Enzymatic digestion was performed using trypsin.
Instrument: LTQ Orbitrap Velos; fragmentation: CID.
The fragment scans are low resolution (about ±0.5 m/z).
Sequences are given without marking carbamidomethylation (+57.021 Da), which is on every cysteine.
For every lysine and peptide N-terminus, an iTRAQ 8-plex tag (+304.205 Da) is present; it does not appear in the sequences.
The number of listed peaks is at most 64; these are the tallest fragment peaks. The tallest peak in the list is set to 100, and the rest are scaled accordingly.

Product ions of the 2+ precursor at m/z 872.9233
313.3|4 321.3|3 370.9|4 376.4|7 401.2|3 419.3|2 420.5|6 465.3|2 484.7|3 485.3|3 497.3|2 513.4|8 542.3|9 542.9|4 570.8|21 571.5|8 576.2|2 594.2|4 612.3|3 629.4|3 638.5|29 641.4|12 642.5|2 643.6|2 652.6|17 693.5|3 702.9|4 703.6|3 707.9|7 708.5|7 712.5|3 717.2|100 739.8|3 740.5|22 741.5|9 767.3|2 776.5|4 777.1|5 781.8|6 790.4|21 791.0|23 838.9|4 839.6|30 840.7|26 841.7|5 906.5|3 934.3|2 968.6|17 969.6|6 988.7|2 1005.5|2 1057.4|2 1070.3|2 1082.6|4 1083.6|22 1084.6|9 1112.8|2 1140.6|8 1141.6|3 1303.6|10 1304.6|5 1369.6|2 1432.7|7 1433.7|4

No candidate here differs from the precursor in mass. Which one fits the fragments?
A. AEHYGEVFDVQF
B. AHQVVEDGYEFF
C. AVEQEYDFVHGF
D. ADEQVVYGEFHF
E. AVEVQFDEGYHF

Chosen: B (AHQVVEDGYEFF). Matched b and y ions stand at 4 for A, 21 for B, 5 for C, 3 for D and 8 for E.

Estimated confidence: 99%
Assignments: 313.3 y2, 906.5 y7, 1005.5 y8, 1369.6 y11, 376.4 b1, 513.4 b2, 641.4 b3, 740.5 b4, 839.6 b5, 968.6 b6, 1083.6 b7, 542.3 b7++, 1140.6 b8, 570.8 b8++, 1303.6 b9, 652.6 b9++, 1432.7 b10, 717.2 b10++, 790.4 b11++, 485.3 a2, 712.5 a4, 642.5 b3 M+1, 741.5 b4 M+1, 969.6 b6 M+1, 1084.6 b7 M+1, 1141.6 b8 M+1, 1304.6 b9 M+1, 1433.7 b10 M+1